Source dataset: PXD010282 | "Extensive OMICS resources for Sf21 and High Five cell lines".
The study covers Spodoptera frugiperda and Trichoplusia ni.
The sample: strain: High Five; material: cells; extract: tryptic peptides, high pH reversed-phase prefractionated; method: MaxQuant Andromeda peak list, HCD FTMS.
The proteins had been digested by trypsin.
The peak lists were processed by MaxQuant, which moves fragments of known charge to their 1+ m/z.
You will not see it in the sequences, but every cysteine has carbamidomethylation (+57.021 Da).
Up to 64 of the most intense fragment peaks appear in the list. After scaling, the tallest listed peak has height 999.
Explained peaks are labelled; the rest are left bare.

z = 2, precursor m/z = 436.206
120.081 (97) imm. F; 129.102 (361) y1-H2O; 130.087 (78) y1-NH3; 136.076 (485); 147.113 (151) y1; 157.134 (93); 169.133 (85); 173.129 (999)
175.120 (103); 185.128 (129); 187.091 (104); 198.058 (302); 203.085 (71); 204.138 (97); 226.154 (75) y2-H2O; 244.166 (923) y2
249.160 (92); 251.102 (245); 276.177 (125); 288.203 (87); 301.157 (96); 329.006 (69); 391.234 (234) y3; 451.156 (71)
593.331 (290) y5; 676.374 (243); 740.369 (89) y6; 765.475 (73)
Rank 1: MM(ox)TTFPK
Certainty: leaning
Next best: M(ox)MTTFPK, doubtful
The peaks do not settle the modification site.